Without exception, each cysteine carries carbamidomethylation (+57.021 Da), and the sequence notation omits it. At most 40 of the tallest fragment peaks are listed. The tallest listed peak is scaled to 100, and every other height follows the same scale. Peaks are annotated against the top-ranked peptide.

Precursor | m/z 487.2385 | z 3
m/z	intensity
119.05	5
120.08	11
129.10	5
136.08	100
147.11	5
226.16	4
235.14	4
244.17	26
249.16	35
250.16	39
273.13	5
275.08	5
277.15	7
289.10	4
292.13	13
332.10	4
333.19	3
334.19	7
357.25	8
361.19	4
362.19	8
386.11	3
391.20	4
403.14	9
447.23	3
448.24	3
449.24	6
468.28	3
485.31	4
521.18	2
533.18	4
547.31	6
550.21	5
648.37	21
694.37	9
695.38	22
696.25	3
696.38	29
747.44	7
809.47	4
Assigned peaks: {"147.11": "y1", "244.17": "y2", "357.25": "y3", "485.31": "y4", "648.37": "y5", "747.44": "y6", "275.08": "b2", "332.10": "b3", "403.14": "b4", "550.21": "b5", "129.10": "y1-H2O", "226.16": "y2-H2O", "468.28": "y4-NH3", "386.11": "b4-NH3", "533.18": "b5-NH3", "696.25": "b6-NH3", "289.10": "internal-CGA", "292.13": "internal-YQ", "391.20": "internal-VYQ", "120.08": "immonium F", "136.08": "immonium Y"}
Proposed sequence: NCGAFYVYQLPK
Confidence: firm, 99%
Alternative assignments: none found
Modified residues: only the fixed ones; Molecular formula: C68H98N16O18S; Calculated monoisotopic mass: 1458.6966 Da; Cleavages seen: 10 of 11; Observed mass: 1458.694 Da; Residues whose order the peaks leave open: N1-C2

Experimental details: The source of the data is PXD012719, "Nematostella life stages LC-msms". The sample originates from Nematostella vectensis. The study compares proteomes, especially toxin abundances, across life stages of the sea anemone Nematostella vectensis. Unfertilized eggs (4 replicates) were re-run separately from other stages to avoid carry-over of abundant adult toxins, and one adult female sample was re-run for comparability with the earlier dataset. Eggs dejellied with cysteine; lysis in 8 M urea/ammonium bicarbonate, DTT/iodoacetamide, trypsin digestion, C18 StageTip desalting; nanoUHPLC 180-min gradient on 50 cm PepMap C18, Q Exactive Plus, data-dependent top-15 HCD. The digesting enzyme was trypsin. Fragments with a clear isotope pattern were recalculated as singly charged ions.